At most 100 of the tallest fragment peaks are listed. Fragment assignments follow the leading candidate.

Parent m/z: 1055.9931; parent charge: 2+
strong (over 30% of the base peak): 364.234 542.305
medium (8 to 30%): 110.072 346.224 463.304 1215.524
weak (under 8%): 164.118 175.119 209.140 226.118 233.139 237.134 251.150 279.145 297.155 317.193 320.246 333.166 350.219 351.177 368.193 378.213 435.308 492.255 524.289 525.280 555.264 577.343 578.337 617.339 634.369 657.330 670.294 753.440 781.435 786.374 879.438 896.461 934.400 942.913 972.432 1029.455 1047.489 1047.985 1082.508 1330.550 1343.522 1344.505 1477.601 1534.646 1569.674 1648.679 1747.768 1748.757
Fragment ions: 110.07 [H immonium], 175.12 [y1], 209.14 [int. HV-CO], 226.12 [int. PQ], 237.13 [int. HV], 251.15 [int. LH], 297.16 [int. PQA], 317.19 [y3], 346.22 [b3-H2O], 350.22 [int. LHV], 351.18 [int. HVN], 364.23 [b3], 368.19 [int. PQAA], 435.31 [a4], 463.30 [b4], 525.28 [y5-NH3], 542.31 [y5], 577.34 [b5], 617.34 [b6-NH3], 634.37 [b6], 657.33 [y6], 753.44 [a7], 781.44 [b7], 786.37 [y7], 879.44 [b8-NH3], 896.46 [b8], 934.40 [y18-NH3 2+], 942.91 [y18 2+], 972.43 [y9], 1029.46 [y10], 1047.49 [parent-NH3 2+], 1047.99 [parent-NH3 2+ isotope], 1082.51 [b10], 1215.52 [y12], 1330.55 [y13], 1477.60 [y14], 1534.65 [y15], 1569.67 [b15], 1648.68 [y16], 1747.77 [y17], 1748.76 [y17 isotope]
Suggested sequence: ILHVNGFN[+0.9840]GEGGEEDPQAAR
How sure: 99%
Close rivals: none
Modified residues: deamidation on N8 | Chemical formula: C89H135N27O33 | Precursor mass error: +0.0 ppm | Share of listed intensity explained: 92% | Bonds covered: 14 of 19 | Species: Homo sapiens | Neutral mass: 2109.972 Da

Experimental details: Taxon: Homo sapiens. Proteins were subjected to digestion with trypsin. Spectra were acquired by HCD fragmentation.